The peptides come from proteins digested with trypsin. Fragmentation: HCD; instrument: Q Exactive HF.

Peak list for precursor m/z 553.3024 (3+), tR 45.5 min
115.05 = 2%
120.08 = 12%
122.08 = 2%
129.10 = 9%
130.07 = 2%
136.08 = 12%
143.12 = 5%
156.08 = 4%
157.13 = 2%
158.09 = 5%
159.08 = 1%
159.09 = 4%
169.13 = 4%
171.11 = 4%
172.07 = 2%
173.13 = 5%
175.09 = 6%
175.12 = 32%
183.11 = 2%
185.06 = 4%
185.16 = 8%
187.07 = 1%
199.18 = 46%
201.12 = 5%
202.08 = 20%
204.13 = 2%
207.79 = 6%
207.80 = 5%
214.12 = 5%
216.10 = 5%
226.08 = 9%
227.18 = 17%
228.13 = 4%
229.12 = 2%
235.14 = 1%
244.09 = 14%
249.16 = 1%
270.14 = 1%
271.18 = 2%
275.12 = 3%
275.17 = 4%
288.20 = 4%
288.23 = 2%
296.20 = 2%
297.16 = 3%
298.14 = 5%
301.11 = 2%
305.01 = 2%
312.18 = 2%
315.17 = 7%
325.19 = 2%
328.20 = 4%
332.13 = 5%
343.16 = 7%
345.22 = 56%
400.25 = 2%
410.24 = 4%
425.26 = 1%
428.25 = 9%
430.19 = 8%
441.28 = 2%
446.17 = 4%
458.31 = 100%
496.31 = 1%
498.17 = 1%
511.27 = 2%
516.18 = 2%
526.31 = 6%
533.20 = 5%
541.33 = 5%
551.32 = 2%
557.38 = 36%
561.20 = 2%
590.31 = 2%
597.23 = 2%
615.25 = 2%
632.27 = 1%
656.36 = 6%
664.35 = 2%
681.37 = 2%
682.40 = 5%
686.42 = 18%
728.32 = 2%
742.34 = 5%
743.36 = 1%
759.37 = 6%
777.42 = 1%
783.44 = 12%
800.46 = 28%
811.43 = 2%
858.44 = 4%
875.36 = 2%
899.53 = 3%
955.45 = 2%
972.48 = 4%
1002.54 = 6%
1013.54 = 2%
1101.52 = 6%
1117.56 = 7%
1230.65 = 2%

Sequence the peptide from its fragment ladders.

The precursor's neutral mass is 1656.885 Da, given m/z 553.3024 and charge 3+.

y ladder (C-terminus first), start = water + proton (19.018):
y1 175.12: +156.10 = R
y2 288.20: +113.08 = L/I
y3 345.22: +57.02 = G
y4 458.31: +113.09 = L/I
y5 557.38: +99.07 = V
y6 686.42: +129.04 = E
y7 800.46: +114.04 = N
y8 899.53: +99.07 = V
y9 1002.54: +103.01 = C
y10 1117.56: +115.02 = D
y11 1230.65: +113.09 = L/I
From the last y ion up to MH+: 427.24 = residues left unassigned

From the N-terminus, the b series, with one proton (1.007) as its origin:
b2 227.18: +226.17 = a mass that would fit L/I + L/I
b4 428.25: +201.07 = maybe N + S; order not shown
b5 541.33: +113.08 = L/I
b6 656.36: +115.03 = D
b7 759.37: +103.01 = C
b8 858.44: +99.07 = V
b9 972.48: +114.04 = N
b10 1101.52: +129.04 = E

Combined: {226.17}{201.07}LDCVNEVLGLR. These steps give only the mass of each gap. Leu and Ile weigh the same, so both are written L.

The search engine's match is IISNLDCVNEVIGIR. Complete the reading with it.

226.17 = II (calculated 226.168)
201.07 = SN (calculated 201.075)
Calculated mass 1656.887 Da; observed 1656.885 Da.

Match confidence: 99%
Peak assignments:
int IG-CO	143.12
y1-NH3	158.09
int IG	171.11
int IS-CO	173.13
y1	175.12
int IS-H2O	183.11
a2	199.18
int IS	201.12
int SN	202.08
int VN	214.12
int NE-CO	216.10
int NE-H2O	226.08
b2	227.18
int NL	228.13
int LD	229.12
int NE	244.09
y2-NH3	271.18
y2	288.20
b3-H2O	296.20
int ISN-H2O	297.16
int ISN	315.17
y3-NH3	328.20
int LDC	332.13
int NLD	343.16
y3	345.22
a4	400.25
b4-H2O	410.24
b4	428.25
int SNLD	430.19
y4-NH3	441.28
int NLDC	446.17
y4	458.31
b5	541.33
y5	557.38
b6	656.36
y6	686.42
b7-NH3	742.34
b7	759.37
y7-NH3	783.44
y7	800.46
b8	858.44
y8	899.53
b9-NH3	955.45
b9	972.48
y9	1002.54
b10	1101.52
y10	1117.56
y11	1230.65